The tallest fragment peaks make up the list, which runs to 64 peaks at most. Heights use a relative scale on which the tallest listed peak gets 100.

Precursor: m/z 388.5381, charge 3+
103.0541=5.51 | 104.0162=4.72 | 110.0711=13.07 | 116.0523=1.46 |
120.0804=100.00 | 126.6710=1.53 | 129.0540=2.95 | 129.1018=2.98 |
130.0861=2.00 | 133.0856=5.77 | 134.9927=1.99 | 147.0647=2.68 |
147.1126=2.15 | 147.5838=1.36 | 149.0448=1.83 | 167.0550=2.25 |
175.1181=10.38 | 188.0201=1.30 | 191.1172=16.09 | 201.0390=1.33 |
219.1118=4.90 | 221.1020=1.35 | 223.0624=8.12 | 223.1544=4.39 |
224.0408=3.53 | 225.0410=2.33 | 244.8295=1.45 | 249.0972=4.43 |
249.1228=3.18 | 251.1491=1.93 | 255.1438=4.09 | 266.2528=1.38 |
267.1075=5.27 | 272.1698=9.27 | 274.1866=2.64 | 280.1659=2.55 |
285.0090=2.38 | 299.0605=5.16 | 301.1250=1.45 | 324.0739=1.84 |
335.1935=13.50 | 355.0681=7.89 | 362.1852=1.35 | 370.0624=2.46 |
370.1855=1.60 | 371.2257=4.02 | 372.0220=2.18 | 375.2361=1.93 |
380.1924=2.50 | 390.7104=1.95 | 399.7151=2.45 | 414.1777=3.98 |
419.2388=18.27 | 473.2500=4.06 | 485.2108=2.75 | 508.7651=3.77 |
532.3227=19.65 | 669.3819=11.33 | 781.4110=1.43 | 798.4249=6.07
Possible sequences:
1. FAFEHIFPR | near certain
PTMs: none | Precursor mass error: +0.1 ppm | Intensity explained: 72% | Observed mass: 1162.592 Da
Fragment ions: imm H (110.0711); imm F (120.0804); y1 (175.1181); a2 (191.1172); b2 (219.1118); HI-28 internal (223.1544); EH-18 internal (249.0972); HI internal (251.1491); y2-17 (255.1438); EH internal (267.1075); y2 (272.1698); y5^2 (335.1935); EHI internal (380.1924); y6-18^2 (390.7104); y6^2 (399.7151); FEH internal (414.1777); y3 (419.2388); y7^2 (473.2500); AFEH internal (485.2108); y8^2 (508.7651); y4 (532.3227); y5 (669.3819); y6 (798.4249)

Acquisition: Cleaved with trypsin. Data were collected on Q Exactive HF.